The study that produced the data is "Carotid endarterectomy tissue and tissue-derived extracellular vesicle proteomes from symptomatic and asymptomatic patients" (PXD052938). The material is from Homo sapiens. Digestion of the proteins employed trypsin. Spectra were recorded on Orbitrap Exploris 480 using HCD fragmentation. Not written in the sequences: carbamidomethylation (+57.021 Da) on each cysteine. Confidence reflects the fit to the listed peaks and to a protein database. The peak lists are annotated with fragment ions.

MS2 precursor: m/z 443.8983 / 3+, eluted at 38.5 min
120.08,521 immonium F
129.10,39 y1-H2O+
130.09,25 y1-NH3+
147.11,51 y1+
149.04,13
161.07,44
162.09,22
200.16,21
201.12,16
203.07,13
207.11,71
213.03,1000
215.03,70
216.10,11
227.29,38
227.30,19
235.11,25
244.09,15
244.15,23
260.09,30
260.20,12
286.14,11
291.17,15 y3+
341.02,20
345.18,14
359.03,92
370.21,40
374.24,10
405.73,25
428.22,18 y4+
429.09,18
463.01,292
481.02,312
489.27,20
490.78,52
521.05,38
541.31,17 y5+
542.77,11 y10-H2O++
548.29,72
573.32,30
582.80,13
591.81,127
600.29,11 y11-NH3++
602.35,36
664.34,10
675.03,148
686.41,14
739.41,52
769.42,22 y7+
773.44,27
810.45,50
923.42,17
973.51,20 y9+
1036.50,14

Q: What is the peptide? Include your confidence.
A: {"INEGFDLLHSGK": "99%"}

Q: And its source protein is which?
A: Alcohol dehydrogenase 1A (ADH1A, P07327), residues 356 to 367 (shared; other genes: 1).